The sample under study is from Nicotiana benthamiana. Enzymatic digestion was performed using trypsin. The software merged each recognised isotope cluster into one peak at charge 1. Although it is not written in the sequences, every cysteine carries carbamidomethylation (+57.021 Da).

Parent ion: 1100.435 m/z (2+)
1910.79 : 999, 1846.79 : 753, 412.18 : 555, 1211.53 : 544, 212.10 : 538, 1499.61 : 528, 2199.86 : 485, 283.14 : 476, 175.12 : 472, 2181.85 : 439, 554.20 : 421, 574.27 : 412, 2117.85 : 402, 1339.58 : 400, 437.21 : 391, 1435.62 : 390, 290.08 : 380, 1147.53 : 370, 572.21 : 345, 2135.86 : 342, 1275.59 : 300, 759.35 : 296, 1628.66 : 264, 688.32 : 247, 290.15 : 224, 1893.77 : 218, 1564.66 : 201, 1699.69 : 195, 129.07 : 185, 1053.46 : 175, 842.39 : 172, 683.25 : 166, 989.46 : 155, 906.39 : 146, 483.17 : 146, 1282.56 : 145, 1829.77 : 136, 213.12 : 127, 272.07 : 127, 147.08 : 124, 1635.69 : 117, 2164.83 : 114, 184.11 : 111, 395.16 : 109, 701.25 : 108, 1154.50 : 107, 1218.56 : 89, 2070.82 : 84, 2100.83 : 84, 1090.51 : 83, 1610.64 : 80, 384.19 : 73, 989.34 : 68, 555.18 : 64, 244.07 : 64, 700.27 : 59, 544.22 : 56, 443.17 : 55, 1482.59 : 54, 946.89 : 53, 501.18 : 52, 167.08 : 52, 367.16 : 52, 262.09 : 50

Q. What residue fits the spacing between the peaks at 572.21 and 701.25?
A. The separation is 129.04, consistent with glutamate (E) at residue mass 129.04.

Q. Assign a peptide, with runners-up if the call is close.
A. ECPNAECGAGTFM[Oxidation]ANHFDR [0.99]

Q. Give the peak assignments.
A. 175.12 = y1 | 290.15 = y2 | 437.21 = y3 | 574.27 = y4 | 688.32 = y5 | 759.35 = y6 | 906.39 = y7 | 1053.46 = y8 | 1154.50 = y9 | 1211.53 = y10 | 1282.56 = y11 | 1339.58 = y12 | 1499.61 = y13 | 1628.66 = y14 | 1699.69 = y15 | 1910.79 = y17 | 2070.82 = y18 | 290.08 = b2 | 501.18 = b4 | 572.21 = b5 | 701.25 = b6 | 989.34 = b9 | 842.39 = y7-CH4SO | 989.46 = y8-CH4SO | 1090.51 = y9-CH4SO | 1147.53 = y10-CH4SO | 1218.56 = y11-CH4SO | 1275.59 = y12-CH4SO | 1435.62 = y13-CH4SO | 1482.59 = y13-NH3 | 1564.66 = y14-CH4SO | 1610.64 = y14-H2O | 1635.69 = y15-CH4SO | 1846.79 = y17-CH4SO | 1893.77 = y17-NH3 | 946.89 = y17-H2O++ | 272.07 = b2-H2O | 483.17 = b4-H2O | 554.20 = b5-H2O | 555.18 = b5-NH3 | 683.25 = b6-H2O | 262.09 = a2 | 544.22 = a5 | 2199.86 = prec | 129.07 = internal-GA | 184.11 = internal-PN-CO | 212.10 = internal-PN | 283.14 = internal-PNA | 412.18 = internal-PNAE | 443.17 = internal-CPNA